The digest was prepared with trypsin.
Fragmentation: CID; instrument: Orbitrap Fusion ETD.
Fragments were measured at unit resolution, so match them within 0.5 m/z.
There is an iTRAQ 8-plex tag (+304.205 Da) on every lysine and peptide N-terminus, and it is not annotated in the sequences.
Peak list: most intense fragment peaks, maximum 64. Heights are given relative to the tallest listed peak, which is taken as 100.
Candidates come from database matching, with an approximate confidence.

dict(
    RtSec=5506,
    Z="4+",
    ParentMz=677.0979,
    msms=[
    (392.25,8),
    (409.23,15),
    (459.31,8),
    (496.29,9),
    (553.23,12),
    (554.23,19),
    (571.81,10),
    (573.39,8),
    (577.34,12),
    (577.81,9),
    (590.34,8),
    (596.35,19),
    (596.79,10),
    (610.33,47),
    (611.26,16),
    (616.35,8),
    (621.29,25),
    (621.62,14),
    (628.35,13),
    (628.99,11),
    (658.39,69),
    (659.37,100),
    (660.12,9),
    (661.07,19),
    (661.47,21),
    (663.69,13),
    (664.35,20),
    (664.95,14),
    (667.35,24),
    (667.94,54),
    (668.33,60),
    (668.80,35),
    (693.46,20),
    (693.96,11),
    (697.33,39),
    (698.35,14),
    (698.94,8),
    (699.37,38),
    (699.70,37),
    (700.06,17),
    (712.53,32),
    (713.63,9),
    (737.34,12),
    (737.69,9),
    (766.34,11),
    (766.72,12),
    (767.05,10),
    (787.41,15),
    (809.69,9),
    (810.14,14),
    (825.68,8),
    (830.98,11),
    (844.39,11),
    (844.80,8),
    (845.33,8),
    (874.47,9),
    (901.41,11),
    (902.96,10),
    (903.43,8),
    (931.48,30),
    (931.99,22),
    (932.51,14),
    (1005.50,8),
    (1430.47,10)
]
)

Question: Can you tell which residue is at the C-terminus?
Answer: Arginine (R).

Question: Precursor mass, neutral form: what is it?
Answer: It comes to 2704.362 Da, via (m/z − 1.00728) × 4.

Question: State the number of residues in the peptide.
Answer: The peptide is 23 residues long.

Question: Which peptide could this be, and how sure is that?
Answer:
* SSSKGSLGGGFSSGGFSGGSFSR - 99%

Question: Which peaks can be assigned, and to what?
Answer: 392.25 = b1+, 409.23 = y3+, 496.29 = y4+, 553.23 = y5+, 571.81 = b6++, 610.33 = y6+, 611.26 = y6+ isotope, 628.35 = b7++, 697.33 = y7+, 698.35 = y7+ isotope, 787.41 = b11++, 825.68 = y18++, 830.98 = b12++, 844.39 = y8+, 874.47 = b13++, 901.41 = y9+, 902.96 = b14++, 931.48 = b15++, 1005.50 = b16++